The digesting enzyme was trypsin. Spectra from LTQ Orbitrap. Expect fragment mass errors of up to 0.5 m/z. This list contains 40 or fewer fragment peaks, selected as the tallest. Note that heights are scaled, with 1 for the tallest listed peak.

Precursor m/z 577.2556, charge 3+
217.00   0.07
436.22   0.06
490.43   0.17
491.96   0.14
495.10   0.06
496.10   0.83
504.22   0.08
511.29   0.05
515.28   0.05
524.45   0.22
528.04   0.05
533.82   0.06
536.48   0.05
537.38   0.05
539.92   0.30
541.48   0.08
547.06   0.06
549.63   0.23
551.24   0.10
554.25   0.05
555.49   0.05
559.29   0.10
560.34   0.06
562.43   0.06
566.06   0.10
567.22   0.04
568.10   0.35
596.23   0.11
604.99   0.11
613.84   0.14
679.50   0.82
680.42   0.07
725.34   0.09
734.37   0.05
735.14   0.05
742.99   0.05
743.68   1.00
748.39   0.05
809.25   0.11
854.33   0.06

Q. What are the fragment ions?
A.
y12²⁺ 743.68
y12³⁺ 496.10
y11²⁺ 679.50
b9²⁺ 568.10
y13³⁺ 539.92
y9²⁺ 549.63
y10²⁺ 613.84
y8²⁺ 491.96
y5 596.23
y13²⁺ 809.25
y6 725.34
b4 504.22
y4 436.22
y7 854.33
b6 748.39

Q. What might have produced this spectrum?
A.
1. LMKMEDKEEC[Carbamidomethyl]SSSR [0.99]